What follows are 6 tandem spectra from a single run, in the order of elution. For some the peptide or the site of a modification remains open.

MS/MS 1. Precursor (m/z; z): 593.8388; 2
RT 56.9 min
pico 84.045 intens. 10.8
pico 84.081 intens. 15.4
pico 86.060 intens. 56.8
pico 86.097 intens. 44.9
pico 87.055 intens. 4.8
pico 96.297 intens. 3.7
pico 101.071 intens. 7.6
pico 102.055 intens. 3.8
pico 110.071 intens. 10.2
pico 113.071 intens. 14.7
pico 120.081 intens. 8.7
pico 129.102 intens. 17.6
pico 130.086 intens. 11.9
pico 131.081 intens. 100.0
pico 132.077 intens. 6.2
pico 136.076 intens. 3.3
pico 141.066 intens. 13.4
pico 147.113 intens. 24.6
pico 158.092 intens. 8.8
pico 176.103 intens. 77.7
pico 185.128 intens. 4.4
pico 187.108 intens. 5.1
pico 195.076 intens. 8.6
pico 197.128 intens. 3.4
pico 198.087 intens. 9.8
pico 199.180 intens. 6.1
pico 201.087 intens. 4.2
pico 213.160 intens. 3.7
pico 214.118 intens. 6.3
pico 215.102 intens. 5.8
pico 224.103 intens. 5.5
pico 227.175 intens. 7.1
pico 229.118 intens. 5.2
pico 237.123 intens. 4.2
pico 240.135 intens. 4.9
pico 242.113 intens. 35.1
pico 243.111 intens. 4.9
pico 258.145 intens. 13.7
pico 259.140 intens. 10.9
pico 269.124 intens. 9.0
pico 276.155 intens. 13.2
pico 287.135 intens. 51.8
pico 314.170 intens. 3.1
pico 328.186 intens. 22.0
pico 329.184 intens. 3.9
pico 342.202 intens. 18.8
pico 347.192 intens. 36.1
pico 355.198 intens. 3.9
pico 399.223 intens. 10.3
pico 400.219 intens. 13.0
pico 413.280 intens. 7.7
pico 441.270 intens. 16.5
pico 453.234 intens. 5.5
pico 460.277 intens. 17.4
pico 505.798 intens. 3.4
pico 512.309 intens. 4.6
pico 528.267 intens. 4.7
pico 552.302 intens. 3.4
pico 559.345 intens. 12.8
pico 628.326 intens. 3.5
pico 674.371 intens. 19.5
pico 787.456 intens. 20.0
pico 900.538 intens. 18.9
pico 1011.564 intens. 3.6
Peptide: (+57.02)-TQLIDVIAEK
Estimated probability: 75%
Alternatives: -
Peak labels:
ion	m/z
y1	147.11
y2	276.16
y3	347.19
y4	460.28
y5	559.35
y6	674.37
y7	787.46
y8	900.54
b2	287.14
b3	400.22
b5	628.33
y1-H2O	129.10
y1-NH3	130.09
y2-H2O	258.15
y3-H2O	329.18
y9-NH3	1011.56
y9-H2O²⁺	505.80
b2-H2O	269.12
a1	131.08
a2	259.14
IA internal	185.13
DV-CO internal	187.11
LI-CO internal	199.18
AE internal	201.09
VI internal	213.16
DV internal	215.10
LI internal	227.18
ID internal	229.12
IAE internal	314.17
IDV internal	328.19
LID internal	342.20
DVIA internal	399.22
LIDV internal	441.27
immonium E-H2O	84.05
immonium K-NH3	84.08
immonium L/I	86.10
immonium Q	101.07
immonium E	102.06

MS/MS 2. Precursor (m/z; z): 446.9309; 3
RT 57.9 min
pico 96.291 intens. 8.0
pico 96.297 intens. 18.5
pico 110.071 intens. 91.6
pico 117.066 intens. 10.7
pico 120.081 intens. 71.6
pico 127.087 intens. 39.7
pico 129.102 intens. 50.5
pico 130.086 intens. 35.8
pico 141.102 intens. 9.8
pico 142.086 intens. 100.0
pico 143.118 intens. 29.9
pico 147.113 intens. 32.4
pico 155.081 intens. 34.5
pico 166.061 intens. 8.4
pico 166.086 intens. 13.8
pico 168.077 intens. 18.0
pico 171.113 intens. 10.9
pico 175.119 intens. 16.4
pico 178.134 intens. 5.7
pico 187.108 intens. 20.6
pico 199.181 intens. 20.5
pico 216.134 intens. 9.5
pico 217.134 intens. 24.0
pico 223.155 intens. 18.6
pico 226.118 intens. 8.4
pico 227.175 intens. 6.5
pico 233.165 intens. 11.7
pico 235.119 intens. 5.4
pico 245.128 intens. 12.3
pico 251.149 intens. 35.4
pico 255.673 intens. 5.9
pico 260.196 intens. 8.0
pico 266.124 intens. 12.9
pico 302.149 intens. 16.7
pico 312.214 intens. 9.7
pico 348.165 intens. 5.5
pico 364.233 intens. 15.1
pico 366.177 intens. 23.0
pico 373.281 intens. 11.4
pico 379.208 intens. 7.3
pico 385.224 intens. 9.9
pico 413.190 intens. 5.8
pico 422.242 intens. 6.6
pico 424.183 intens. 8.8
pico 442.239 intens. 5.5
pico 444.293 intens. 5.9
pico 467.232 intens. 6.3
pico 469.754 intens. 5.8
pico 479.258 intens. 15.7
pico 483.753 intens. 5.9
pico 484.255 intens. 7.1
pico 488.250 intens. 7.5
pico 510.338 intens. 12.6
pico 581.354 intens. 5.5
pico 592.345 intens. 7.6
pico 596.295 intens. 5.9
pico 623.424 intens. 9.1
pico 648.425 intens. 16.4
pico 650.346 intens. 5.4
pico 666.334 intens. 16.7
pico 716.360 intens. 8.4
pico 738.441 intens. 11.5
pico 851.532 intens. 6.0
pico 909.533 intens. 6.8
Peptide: K(+58.01)GPFIDLHLLK
Estimated probability: 75%
Alternatives: -
Peak labels:
ion	m/z
y1	147.11
y2	260.20
y3	373.28
y4	510.34
y4²⁺	255.67
y5	623.42
y5²⁺	312.21
y6	738.44
y7	851.53
b4	488.25
b6	716.36
b8²⁺	483.75
y1-H2O	129.10
y1-NH3	130.09
b2-H2O	226.12
a2	216.13
GPF internal	302.15
LHL internal	364.23
DLH internal	366.18
IDLH internal	479.26
immonium H	110.07
immonium F	120.08
b8²⁺ 13C	484.26

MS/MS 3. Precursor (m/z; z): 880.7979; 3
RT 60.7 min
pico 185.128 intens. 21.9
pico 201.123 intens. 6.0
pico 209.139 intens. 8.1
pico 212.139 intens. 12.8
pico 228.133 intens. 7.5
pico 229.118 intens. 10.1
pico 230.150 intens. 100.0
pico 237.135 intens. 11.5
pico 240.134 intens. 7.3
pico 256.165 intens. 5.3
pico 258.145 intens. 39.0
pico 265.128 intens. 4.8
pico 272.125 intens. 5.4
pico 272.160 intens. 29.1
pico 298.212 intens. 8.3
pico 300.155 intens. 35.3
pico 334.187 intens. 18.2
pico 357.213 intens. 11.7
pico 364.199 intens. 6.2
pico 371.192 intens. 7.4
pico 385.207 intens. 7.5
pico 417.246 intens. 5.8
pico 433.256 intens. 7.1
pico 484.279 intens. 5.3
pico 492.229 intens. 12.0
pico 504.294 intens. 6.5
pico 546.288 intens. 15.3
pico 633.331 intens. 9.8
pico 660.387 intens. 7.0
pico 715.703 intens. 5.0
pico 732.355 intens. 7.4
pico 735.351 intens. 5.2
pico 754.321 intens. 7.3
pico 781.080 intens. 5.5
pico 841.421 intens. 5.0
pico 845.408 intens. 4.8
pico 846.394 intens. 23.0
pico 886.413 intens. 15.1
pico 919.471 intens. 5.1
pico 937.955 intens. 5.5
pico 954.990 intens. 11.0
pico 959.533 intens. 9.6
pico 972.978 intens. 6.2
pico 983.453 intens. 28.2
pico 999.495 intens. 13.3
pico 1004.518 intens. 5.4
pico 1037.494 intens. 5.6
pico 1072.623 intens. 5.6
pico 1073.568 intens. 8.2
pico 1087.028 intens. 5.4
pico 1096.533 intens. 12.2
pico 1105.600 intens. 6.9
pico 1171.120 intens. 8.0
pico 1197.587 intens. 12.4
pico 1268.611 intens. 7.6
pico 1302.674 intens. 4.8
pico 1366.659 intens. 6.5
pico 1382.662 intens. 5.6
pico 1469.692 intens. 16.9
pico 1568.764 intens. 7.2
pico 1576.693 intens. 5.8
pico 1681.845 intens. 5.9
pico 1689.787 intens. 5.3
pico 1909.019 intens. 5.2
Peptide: (+57.02)-LEPVHVAGVLVSNATLHNADEIER
Estimated probability: 70%
Alternatives: -
Peak labels:
ion	m/z
y3	417.25
y4	546.29
y6	732.36
y7	846.39
y8	983.45
y8²⁺	492.23
y9	1096.53
y10	1197.59
y11	1268.61
y12	1382.66
y13	1469.69
y13²⁺	735.35
y14	1568.76
y15	1681.85
y15²⁺	841.42
y17²⁺	919.47
y18²⁺	954.99
y19²⁺	1004.52
y22²⁺	1171.12
y22³⁺	781.08
b2	300.16
b5	633.33
b9	959.53
b10	1072.62
b18	1909.02
a2	272.16
VH-CO internal	209.14
VAG internal	228.13
VH internal	237.14
PVH internal	334.19
PVHV internal	433.26
PVHVA internal	504.29

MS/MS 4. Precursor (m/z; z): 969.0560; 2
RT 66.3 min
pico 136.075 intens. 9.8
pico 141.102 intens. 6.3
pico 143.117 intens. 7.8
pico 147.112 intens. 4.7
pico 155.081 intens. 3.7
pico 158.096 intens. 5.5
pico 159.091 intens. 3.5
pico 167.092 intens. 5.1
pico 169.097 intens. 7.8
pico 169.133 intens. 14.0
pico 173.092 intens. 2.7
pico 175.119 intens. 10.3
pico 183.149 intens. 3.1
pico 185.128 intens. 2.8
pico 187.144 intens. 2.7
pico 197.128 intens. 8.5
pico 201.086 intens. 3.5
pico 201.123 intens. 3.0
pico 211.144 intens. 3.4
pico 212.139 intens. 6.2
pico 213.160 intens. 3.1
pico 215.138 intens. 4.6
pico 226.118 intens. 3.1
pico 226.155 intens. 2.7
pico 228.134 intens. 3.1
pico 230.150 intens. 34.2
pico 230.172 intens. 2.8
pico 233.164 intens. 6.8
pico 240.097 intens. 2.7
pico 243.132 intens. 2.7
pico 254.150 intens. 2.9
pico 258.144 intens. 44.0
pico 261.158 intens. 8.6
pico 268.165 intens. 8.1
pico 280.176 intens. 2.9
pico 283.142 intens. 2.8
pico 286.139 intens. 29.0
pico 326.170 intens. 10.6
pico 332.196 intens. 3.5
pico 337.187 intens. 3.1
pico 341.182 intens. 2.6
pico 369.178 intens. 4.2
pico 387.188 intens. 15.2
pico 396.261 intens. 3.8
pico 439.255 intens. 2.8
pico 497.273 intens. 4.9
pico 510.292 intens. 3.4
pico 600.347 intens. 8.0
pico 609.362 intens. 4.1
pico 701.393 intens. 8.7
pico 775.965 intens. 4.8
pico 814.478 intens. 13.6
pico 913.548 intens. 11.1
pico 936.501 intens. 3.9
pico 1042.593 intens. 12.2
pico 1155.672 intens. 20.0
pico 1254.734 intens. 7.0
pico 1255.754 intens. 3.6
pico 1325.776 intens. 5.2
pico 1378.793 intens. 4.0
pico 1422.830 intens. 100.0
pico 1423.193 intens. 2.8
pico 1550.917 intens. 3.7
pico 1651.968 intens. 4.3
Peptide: (+57.02)-DLTKPAVLEVITPTQVR
Estimated probability: 70%
Alternatives: -
Peak labels:
ion	m/z
y1	175.12
y5	600.35
y6	701.39
y7	814.48
y8	913.55
y9	1042.59
y10	1155.67
y11	1254.73
y12	1325.78
y13	1422.83
y14	1550.92
y14²⁺	775.97
y15	1651.97
b2	286.14
b3	387.19
b3-H2O	369.18
b4-H2O	497.27
a2	258.14
PA-CO internal	141.10
PA internal	169.10
LT-CO internal	187.14
LT-H2O internal	197.13
TK-H2O internal	212.14
VL internal	213.16
LT internal	215.14
KP internal	226.16
QV internal	228.13
TK internal	230.15
LE internal	243.13
PAV internal	268.17
KPAV internal	396.26
PAVLE internal	510.29
PAVLEV internal	609.36

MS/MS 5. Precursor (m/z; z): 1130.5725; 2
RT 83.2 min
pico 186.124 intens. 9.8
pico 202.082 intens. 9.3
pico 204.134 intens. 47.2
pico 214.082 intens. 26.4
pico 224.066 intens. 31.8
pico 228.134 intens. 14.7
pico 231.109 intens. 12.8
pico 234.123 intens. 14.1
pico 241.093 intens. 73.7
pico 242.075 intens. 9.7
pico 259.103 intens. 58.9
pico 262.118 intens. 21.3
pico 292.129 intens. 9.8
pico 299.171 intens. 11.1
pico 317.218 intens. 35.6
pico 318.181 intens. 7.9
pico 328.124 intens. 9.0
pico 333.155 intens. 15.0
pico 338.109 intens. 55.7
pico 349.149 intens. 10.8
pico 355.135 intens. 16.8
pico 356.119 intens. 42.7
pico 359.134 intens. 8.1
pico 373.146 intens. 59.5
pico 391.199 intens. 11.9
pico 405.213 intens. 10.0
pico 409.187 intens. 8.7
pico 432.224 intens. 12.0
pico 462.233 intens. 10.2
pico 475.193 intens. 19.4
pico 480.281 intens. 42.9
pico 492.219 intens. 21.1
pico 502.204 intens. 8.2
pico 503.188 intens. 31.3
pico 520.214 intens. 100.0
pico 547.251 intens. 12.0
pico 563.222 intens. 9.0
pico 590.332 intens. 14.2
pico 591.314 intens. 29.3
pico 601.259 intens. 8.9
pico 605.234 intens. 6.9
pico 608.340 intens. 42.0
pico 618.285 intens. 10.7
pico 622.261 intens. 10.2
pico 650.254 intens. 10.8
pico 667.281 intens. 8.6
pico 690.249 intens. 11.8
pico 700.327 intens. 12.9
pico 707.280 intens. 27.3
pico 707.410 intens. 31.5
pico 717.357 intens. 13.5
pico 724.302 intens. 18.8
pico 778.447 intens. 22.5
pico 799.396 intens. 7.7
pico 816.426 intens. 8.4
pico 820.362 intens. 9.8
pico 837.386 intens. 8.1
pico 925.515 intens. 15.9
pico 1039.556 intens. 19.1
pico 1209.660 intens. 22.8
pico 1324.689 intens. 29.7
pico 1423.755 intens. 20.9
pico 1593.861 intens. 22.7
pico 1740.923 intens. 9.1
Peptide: (+57.02)-NSNFFGLVDGLNFAVQYLGK
Estimated probability: 30%
Alternatives: -
Peak labels:
ion	m/z
y2	204.13
y3	317.22
y4	480.28
y5	608.34
y6	707.41
y7	778.45
y8	925.52
y9	1039.56
y11	1209.66
y12	1324.69
y13	1423.76
y15	1593.86
y16	1740.92
b2	259.10
b3	373.15
b4	520.21
b5	667.28
b6	724.30
b7	837.39
y2-H2O	186.12
y5-NH3	591.31
b2-H2O	241.09
b2-NH3	242.08
b3-H2O	355.14
b3-NH3	356.12
b4-H2O	502.20
b4-NH3	503.19
b5-NH3	650.25
b6-NH3	707.28
b7-NH3	820.36
a2	231.11
a4	492.22
SN internal	202.08
LN internal	228.13
NF-CO internal	234.12
NF internal	262.12
QY internal	292.13
AVQ internal	299.17
FGL internal	318.18
NFA internal	333.16
SNF internal	349.15
VQY internal	391.20
QYL internal	405.21
NFF internal	409.19
GLNF internal	432.22
AVQY internal	462.23

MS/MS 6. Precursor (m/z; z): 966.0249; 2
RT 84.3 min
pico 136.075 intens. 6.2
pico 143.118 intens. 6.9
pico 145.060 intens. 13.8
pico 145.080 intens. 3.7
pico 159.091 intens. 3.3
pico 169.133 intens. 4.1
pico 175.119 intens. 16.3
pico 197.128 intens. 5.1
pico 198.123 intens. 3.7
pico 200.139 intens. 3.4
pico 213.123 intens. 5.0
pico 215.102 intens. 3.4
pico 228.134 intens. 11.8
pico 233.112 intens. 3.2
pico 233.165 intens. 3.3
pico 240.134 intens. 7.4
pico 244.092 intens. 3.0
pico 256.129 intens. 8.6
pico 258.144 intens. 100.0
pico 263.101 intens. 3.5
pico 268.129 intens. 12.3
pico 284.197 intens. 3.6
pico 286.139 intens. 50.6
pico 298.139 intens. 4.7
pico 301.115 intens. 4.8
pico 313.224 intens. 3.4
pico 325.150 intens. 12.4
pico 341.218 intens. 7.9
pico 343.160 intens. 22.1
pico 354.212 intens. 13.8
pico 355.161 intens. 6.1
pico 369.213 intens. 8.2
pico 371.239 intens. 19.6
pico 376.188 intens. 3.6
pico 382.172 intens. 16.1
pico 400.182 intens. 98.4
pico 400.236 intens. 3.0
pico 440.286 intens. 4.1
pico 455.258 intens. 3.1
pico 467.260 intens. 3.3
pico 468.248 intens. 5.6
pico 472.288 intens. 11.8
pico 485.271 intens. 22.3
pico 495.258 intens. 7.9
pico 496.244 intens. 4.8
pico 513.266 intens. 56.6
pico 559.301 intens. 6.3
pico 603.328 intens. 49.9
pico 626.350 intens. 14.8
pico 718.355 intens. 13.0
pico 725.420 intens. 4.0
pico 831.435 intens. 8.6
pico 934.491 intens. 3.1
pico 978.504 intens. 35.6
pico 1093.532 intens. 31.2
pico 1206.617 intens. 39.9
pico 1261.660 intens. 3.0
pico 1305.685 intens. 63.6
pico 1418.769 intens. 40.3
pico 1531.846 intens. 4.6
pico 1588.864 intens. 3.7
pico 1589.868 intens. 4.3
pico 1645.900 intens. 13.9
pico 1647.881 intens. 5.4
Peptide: (+57.02)-DLGGLIVIDFIDMTPVR
Estimated probability: 30%
Alternatives: D(+57.02)LGGLIVIDFIDMTPVR, probability 5%
Peak labels (top candidate):
ion	m/z
y1	175.12
y3	371.24
y4	472.29
y5	603.33
y6	718.36
y7	831.44
y8	978.50
y9	1093.53
y10	1206.62
y11	1305.69
y12	1418.77
y13	1531.85
y14	1588.86
y15	1645.90
b2	286.14
b3	343.16
b4	400.18
b5	513.27
b6	626.35
b7	725.42
y3-NH3	354.21
y4-NH3	455.26
b2-H2O	268.13
b3-H2O	325.15
b4-H2O	382.17
b5-H2O	495.26
a1	145.06
a2	258.14
a5	485.27
PV-CO internal	169.13
PV internal	197.13
LGG internal	228.13
DF internal	263.10
GLI internal	284.20
LGGL internal	341.22
IDF internal	376.19
y14 13C	1589.87

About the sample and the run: The biological source of the sample is Escherichia coli. Protein digestion was performed with trypsin. For these measurements the instrument was Q Exactive and fragmentation was done by HCD.